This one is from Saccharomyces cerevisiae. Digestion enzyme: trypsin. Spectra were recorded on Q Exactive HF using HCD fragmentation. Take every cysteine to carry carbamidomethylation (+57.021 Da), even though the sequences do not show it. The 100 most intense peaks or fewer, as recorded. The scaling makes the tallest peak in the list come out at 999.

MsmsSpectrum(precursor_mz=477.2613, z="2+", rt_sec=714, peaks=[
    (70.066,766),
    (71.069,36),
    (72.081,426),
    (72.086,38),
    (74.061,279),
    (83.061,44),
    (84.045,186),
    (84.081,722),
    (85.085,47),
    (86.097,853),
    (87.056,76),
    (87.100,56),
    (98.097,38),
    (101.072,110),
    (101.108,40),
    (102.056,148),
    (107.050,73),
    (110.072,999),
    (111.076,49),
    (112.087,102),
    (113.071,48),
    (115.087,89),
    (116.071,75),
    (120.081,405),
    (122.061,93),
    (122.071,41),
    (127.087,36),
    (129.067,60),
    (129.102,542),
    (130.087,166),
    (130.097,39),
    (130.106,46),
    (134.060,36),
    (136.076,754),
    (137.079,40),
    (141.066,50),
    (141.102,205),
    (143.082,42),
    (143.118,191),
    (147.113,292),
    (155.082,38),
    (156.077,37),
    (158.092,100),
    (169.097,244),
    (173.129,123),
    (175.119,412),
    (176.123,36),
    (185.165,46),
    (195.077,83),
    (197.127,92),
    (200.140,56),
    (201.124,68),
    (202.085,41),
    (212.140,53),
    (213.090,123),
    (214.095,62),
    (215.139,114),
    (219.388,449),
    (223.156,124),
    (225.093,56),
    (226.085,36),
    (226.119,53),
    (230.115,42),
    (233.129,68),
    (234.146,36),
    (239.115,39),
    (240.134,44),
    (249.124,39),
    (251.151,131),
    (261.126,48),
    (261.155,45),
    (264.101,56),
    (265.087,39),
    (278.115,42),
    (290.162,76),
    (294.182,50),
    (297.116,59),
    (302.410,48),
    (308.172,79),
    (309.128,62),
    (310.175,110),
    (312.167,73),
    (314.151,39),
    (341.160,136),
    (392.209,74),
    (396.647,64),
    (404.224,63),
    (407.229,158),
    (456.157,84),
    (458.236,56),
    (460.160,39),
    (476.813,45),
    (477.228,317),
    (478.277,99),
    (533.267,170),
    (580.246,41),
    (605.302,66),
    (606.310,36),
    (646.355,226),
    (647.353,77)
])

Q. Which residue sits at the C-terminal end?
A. Arginine, R.

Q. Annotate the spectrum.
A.
y1 +R: 175.119
y3 +TQ: 404.224
y4 +E: 533.267
y5 +L: 646.355
y6(2+) +H: 392.209
b3 +GIH: 308.172
y1-NH3: 158.092
b3-H2O: 290.162
a2: 143.118
imm(T): 74.061
imm(E-H2O): 84.045
imm(L/I): 86.097
imm(Q): 101.072
imm(E): 102.056
imm(H): 110.072
imm(R-NH3): 112.087
imm(L/I) M+1: 87.100
imm(H) M+1: 111.076
y1 M+1: 176.123
y5 M+1: 647.353

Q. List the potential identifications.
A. GIHLETQR - 95%